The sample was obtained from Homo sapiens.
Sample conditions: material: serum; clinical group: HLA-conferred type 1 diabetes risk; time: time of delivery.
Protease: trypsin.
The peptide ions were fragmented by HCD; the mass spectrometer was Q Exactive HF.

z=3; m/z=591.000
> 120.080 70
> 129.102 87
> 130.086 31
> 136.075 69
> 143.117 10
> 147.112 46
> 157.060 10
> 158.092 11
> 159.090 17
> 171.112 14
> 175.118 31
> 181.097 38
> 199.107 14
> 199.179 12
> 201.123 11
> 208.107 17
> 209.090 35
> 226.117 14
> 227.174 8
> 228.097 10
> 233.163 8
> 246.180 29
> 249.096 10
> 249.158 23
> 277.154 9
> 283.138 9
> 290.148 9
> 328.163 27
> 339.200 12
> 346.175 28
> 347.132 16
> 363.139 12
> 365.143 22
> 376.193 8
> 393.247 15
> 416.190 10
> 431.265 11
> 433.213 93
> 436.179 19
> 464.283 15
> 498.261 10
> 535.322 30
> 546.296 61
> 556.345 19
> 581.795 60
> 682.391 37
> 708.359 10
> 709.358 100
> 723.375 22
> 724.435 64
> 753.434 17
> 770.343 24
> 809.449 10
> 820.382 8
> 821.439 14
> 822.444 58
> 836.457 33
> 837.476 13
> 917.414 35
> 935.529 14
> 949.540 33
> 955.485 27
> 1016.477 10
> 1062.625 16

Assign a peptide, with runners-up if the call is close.
KPGQSPQLLIYLGSNR
Probability correct: 0.99

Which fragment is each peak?
136.075 = imm(Y), 158.092 = y1-NH3, 175.118 = y1, 208.107 = y4-H2O(2+), 283.138 = int PGQ, 339.200 = int PQL, 346.175 = y6-H2O(2+), 376.193 = y3, 416.190 = y4-NH3, 433.213 = y4, 498.261 = b5, 546.296 = y5, 709.358 = y6, 723.375 = b7, 822.444 = y7, 836.457 = b8, 935.529 = y8, 949.540 = b9, 1062.625 = b10

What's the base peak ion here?
At m/z 709.358: y6, corresponding to the last 6 residues (YLGSNR), charge 1+.

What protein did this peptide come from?
Immunoglobulin kappa variable 2D-28 (IGKV2D-28, P01615), residues 64 to 79.

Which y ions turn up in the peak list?
y1, y3, y4, y5, y6, y7 and y8.

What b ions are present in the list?
b5, b7, b8, b9 and b10.